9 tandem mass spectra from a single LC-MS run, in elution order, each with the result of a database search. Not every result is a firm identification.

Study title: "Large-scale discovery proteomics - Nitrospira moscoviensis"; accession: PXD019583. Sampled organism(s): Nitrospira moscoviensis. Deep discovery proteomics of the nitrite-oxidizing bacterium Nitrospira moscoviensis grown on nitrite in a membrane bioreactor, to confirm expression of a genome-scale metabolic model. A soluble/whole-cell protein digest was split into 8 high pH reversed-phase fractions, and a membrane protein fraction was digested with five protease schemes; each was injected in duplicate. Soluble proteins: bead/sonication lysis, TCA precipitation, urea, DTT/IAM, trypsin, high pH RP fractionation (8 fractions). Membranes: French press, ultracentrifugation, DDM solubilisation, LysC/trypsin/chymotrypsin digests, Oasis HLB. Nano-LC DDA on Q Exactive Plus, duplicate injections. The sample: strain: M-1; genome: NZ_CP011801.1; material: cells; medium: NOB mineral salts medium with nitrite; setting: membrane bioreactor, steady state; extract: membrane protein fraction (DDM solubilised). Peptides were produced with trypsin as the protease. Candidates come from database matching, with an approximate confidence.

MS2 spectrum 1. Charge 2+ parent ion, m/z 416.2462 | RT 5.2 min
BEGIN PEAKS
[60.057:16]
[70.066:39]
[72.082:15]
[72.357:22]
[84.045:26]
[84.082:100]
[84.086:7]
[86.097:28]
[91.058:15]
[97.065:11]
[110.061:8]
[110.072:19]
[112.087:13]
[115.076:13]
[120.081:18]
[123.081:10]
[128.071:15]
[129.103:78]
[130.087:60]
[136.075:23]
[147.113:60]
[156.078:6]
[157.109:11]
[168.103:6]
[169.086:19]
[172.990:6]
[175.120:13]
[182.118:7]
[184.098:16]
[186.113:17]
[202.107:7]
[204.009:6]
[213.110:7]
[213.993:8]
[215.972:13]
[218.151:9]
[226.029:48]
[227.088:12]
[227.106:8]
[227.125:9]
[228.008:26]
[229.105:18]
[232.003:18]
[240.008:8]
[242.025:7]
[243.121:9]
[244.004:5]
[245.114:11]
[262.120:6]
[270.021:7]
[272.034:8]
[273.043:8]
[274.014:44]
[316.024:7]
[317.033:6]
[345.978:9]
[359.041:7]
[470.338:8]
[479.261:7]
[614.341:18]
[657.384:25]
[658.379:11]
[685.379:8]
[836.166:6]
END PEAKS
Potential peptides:
- RPVFGGAK (confidence 90%)
PTMs: none
Monoisotopic mass: 830.4763 Da
Precursor error: +1.9 ppm
Bond coverage: 3 of 7
Protein match: Mannosylglycerate hydrolase MGH1-like glycoside hydrolase domain-containing protein (NITMOv2_0996, A0A0K2G902)
Observed mass: 830.478 Da
Order taken from the database: R1-V3, F4-G6
Assignments:
70.066: P immonium
72.082: V immonium
84.082: K-NH3 immonium
112.087: R-NH3 immonium
120.081: F immonium
129.103: y1-H2O
130.087: y1-NH3
147.113: y1
218.151: y2
262.120: int(FGG)
479.261: y5
614.341: b6
657.384: a7
685.379: b7

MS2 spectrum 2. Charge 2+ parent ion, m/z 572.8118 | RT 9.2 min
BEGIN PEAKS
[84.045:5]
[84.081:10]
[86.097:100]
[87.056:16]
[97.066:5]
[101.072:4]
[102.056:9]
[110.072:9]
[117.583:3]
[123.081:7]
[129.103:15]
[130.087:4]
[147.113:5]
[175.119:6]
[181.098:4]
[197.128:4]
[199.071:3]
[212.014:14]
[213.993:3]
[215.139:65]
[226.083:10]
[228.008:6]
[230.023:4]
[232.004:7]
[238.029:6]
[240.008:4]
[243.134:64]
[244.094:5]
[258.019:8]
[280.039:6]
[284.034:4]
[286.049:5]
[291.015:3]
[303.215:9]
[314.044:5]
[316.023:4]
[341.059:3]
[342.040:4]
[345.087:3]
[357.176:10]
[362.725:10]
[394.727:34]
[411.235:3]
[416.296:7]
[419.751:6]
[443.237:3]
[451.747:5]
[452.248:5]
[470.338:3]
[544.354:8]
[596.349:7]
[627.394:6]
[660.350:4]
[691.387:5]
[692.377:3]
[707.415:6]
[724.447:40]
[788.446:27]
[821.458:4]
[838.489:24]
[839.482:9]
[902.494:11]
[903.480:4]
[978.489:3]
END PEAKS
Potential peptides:
- LENPM[Oxidation]QIRK (confidence 99%)
PTMs: oxidation on M5
Monoisotopic mass: 1143.6070 Da
Precursor error: +1.8 ppm
Bond coverage: 7 of 8
Protein match: Large ribosomal subunit protein uL29 (rpmC, A0A0K2GAK8)
Observed mass: 1143.609 Da
Order taken from the database: L1-E2
Assignments:
84.045: E-H2O immonium
84.081: K-NH3 immonium
86.097: L/I immonium
87.056: N immonium
101.072: Q immonium
102.056: E immonium
129.103: y1-H2O
130.087: y1-NH3
147.113: y1
215.139: a2
226.083: int(EN-H2O)
243.134: b2
244.094: int(EN)
303.215: y2
357.176: b3
362.725: y6-CH4SO^2
394.727: y6^2
416.296: y3
419.751: y7-CH4SO^2
443.237: y7-NH3^2
451.747: y7^2
452.248: y7^2 iso1
544.354: y4
627.394: y5-CH4SO
691.387: y5
724.447: y6-CH4SO
788.446: y6
838.489: y7-CH4SO
902.494: y7

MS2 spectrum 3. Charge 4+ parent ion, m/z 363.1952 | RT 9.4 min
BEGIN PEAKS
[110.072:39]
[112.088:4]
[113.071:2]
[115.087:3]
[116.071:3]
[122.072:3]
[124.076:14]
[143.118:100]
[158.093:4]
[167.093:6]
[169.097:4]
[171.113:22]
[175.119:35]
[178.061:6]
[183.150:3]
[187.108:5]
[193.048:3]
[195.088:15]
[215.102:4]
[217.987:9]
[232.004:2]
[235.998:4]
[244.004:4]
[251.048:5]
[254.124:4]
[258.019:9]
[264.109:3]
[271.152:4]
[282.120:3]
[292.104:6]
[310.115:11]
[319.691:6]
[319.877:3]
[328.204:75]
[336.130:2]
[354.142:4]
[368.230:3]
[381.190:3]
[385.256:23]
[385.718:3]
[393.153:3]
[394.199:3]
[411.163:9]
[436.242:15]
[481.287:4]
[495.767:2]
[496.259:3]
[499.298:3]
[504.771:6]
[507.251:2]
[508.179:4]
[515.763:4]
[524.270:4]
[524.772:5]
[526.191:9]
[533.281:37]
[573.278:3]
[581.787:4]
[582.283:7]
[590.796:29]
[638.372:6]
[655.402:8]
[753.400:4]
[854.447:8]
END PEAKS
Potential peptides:
- VAVDGHTDNRPIR (confidence 99%)
PTMs: none
Monoisotopic mass: 1448.7484 Da
Precursor error: +2.3 ppm
Bond coverage: 10 of 12
Protein match: Putative Outer membrane protein, OmpA/MotB family (NITMOv2_0198, A0A0K2G6R5)
Observed mass: 1448.752 Da
Order taken from the database: V1-A2, N9-R10
Assignments:
110.072: H immonium
112.088: R-NH3 immonium
143.118: a2
158.093: y1-NH3
167.093: int(GH-CO)
171.113: b2
175.119: y1
187.108: int(VD-CO)
195.088: int(GH)
215.102: int(VD)
271.152: int(NR)
310.115: int(DGH)
319.691: y5-NH3^2
328.204: y5^2
336.130: int(HTD-H2O)
354.142: int(HTD)
368.230: y3-NH3
385.256: y3
385.718: y6^2
394.199: y10^3
411.163: int(DGHT)
436.242: y7^2
481.287: int(NRPI)
495.767: y8-H2O^2
496.259: y8-NH3^2
504.771: y8^2
524.772: y9-NH3^2
533.281: y9^2
581.787: b11^2
582.283: y10-NH3^2
590.796: y10^2
638.372: y5-NH3
655.402: y5
753.400: y6-NH3
854.447: y7-NH3

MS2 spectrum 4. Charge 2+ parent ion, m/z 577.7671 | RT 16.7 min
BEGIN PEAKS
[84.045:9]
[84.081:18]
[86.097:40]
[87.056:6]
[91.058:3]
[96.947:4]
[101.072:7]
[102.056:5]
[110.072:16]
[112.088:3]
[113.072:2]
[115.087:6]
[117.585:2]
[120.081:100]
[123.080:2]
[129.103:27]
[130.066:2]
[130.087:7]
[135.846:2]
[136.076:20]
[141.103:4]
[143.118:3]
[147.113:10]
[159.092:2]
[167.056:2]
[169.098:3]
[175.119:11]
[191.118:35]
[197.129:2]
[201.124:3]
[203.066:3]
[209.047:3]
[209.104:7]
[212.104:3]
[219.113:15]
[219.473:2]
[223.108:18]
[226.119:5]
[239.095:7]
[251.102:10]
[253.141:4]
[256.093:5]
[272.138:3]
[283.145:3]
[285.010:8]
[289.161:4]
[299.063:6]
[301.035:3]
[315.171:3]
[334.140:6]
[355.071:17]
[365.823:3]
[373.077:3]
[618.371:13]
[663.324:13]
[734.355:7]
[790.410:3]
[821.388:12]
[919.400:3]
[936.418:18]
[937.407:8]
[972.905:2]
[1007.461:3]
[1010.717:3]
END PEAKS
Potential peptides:
- FADSASTWNR (confidence 99%)
PTMs: none
Monoisotopic mass: 1153.5152 Da
Precursor error: +3.8 ppm
Bond coverage: 7 of 9
Protein match: Surface antigen D15 (NITMOv2_2994, A0A0K2GEY8)
Observed mass: 1153.520 Da
Order taken from the database: S6-W8
Assignments:
87.056: N immonium
112.088: R-NH3 immonium
120.081: F immonium
159.092: W immonium
175.119: y1
191.118: a2
219.113: b2
272.138: y2-NH3
289.161: y2
334.140: b3
663.324: y5
734.355: y6
821.388: y7
919.400: y8-NH3
936.418: y8
1007.461: y9

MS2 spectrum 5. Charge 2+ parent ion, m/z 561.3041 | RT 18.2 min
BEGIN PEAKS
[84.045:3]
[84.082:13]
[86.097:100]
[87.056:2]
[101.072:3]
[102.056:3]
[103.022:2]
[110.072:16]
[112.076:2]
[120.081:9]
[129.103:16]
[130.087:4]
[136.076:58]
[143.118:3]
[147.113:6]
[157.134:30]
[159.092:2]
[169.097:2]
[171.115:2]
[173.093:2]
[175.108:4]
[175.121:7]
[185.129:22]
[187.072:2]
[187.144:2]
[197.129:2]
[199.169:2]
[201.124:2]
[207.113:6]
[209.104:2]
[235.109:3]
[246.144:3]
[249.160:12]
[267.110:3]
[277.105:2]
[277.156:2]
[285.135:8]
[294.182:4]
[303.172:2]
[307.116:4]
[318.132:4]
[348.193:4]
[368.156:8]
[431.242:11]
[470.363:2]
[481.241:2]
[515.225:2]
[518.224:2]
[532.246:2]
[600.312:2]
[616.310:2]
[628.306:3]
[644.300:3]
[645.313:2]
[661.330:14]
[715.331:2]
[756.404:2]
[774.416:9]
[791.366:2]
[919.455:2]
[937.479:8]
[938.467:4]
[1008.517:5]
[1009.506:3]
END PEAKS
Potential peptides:
- IAYLTEHFK (confidence 99%)
PTMs: none
Monoisotopic mass: 1120.5917 Da
Precursor error: +1.7 ppm
Bond coverage: 7 of 8
Protein match: Small ribosomal subunit protein uS15 (rpsO, A0A0K2GIR7)
Observed mass: 1120.594 Da
Order taken from the database: T5-E6
Assignments:
84.045: E-H2O immonium
84.082: K-NH3 immonium
86.097: L/I immonium
102.056: E immonium
110.072: H immonium
120.081: F immonium
129.103: y1-H2O
130.087: y1-NH3
136.076: Y immonium
147.113: y1
157.134: a2
185.129: b2
207.113: int(AY-CO)
235.109: int(AY)
267.110: int(EH)
277.156: y2-NH3
285.135: int(HF)
294.182: y2
348.193: b3
368.156: int(TEH)
431.242: y3
481.241: int(LTEH)
515.225: int(TEHF)
644.300: y5-NH3
661.330: y5
756.404: y6-H2O
774.416: y6
937.479: y7
1008.517: y8

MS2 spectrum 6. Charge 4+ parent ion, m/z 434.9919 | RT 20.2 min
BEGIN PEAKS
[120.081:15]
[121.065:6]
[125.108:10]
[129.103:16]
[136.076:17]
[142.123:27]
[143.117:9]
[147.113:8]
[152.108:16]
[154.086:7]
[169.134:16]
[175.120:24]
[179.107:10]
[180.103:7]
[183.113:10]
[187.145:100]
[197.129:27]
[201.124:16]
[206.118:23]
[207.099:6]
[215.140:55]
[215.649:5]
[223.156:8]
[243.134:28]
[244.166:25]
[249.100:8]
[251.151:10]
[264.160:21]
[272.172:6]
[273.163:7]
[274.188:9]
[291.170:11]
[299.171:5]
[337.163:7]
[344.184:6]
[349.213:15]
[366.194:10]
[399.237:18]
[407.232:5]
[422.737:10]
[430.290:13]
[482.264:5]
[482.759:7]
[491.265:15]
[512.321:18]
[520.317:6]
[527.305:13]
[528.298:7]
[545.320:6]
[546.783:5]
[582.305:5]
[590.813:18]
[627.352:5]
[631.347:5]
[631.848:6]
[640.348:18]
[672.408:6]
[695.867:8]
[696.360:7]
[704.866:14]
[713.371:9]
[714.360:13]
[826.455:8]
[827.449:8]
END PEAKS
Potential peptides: not identified
Observed mass: 1735.938 Da

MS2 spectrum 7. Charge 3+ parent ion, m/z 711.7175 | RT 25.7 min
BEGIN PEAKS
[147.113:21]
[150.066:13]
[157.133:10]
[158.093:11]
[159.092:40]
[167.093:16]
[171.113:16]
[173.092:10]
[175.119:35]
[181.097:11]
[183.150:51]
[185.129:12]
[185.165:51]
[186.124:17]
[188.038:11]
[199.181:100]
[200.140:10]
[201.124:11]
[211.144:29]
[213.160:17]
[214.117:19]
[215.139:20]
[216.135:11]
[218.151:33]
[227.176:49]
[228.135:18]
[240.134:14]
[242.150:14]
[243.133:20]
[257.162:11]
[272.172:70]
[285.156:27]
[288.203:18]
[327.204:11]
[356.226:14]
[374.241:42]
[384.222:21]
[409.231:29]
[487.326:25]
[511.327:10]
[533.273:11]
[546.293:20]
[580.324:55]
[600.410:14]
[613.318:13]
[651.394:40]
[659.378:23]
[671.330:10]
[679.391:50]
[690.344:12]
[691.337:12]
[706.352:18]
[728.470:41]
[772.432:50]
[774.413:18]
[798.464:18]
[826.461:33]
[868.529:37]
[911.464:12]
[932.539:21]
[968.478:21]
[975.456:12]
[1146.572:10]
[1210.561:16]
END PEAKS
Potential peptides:
- ILEQKEM[Oxidation]EALGM[Oxidation]GALLGVAK (confidence 90%)
PTMs: oxidation on M7 and oxidation on M12
Monoisotopic mass: 2132.1221 Da
Precursor error: +4.0 ppm
Bond coverage: 7 of 19
Protein match: Probable cytosol aminopeptidase (pepA, A0A0K2G6Y2)
Observed mass: 2132.131 Da
Order taken from the database: E3-M12, G13-A14, G17-V18
Assignments:
147.113: y1
199.181: a2
200.140: y2-H2O
201.124: y2-NH3
218.151: y2
227.176: b2
228.135: int(GVA)
242.150: int(ALG)
356.226: y8-NH3^2
374.241: y4
487.326: y5
600.410: y6
728.470: y8
868.529: y10-CH4SO

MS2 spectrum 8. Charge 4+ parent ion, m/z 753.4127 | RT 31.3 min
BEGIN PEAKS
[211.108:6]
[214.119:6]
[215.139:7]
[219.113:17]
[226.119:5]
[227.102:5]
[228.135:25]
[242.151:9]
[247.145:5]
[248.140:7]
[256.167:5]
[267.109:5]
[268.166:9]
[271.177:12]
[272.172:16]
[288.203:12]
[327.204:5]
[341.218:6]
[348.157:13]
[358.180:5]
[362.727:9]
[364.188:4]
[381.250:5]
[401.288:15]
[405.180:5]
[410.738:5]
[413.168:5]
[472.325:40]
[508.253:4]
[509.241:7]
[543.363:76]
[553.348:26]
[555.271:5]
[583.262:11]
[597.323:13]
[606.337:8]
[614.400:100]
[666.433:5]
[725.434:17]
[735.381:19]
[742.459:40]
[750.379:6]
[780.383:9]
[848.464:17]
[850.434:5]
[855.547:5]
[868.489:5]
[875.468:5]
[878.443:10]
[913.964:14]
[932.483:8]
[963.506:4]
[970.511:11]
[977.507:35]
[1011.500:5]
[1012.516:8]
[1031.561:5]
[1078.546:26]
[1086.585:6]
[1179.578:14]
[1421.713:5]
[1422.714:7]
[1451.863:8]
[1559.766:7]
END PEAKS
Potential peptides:
- VQLQHEIEPAGYGHPVALTDLQAAAILR (confidence 99%)
PTMs: none
Monoisotopic mass: 3009.6036 Da
Precursor error: +6.0 ppm
Bond coverage: 18 of 27
Protein match: Lipoprotein (NITMOv2_1527, A0A0K2GBJ4)
Observed mass: 3009.622 Da
Order taken from the database: V1-Q2, Q4-H5, P9-G13, P15-V16, T19-D20, L27-R28
Assignments:
211.108: b2-NH3
214.119: int(AAA)
215.139: int(LT)
226.119: int(PAG)
227.102: int(EP)
228.135: b2
242.151: int(QL)
256.167: int(AAI)
267.109: int(HE)
268.166: int(PVA)
271.177: y2-NH3
288.203: y2
327.204: int(AAAI)
341.218: b3
381.250: int(PVAL)
401.288: y3
472.325: y4
508.253: int(LQHE)
509.241: int(HEIE)
543.363: y5
583.262: int(PAGYGH)
597.323: int(PVALTD)
606.337: b5
614.400: y6
725.434: y7-NH3
735.381: b6
742.459: y7
780.383: b14^2
848.464: b7
855.547: y8
878.443: b16^2
913.964: b17^2
970.511: b18^2
977.507: b8
1012.516: b19-NH3^2
1078.546: b20^2
1422.714: b13
1451.863: y14
1559.766: b14

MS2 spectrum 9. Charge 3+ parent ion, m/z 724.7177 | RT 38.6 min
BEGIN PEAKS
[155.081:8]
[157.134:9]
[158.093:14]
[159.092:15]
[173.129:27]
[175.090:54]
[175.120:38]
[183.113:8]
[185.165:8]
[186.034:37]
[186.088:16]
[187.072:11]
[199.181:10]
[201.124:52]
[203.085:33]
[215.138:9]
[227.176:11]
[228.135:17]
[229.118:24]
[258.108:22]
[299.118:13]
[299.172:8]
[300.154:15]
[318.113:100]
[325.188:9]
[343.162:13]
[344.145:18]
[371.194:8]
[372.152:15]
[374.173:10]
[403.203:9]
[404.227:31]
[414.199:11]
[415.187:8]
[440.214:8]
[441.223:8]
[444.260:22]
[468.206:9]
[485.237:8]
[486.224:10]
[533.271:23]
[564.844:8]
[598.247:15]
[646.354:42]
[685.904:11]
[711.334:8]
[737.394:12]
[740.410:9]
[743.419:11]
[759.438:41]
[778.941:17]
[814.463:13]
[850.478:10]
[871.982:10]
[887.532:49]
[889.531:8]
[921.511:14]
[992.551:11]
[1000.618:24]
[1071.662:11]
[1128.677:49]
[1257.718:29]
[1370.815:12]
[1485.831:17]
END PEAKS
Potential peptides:
- MADLNAADLEGAIKIIEGTAR (confidence 99%)
PTMs: none
Monoisotopic mass: 2171.1256 Da
Precursor error: +2.6 ppm
Bond coverage: 16 of 20
Protein match: Large ribosomal subunit protein uL11 (rplK, A0A0K2G9T3)
Observed mass: 2171.131 Da
Order taken from the database: M1-A2, L4-N5, G18-A20
Assignments:
158.093: y1-NH3
175.090: a2
175.120: y1
186.088: int(NA)
187.072: int(AD)
199.181: int(II-CO)
201.124: int(DL-CO)
203.085: b2
227.176: int(II)
228.135: int(LN)
229.118: int(DL)
258.108: int(AAD)
299.172: int(LNA)
300.154: int(ADL)
318.113: b3
343.162: int(DLN)
371.194: int(AADL)
372.152: int(NAAD)
404.227: y4
414.199: int(ADLN)
415.187: int(DLEG)
533.271: y5
564.844: y11^2
646.354: y6
685.904: y13^2
743.419: y14^2
759.438: y7
778.941: y15^2
814.463: y16^2
887.532: y8
1000.618: y9
1071.662: y10
1128.677: y11
1257.718: y12
1370.815: y13
1485.831: y14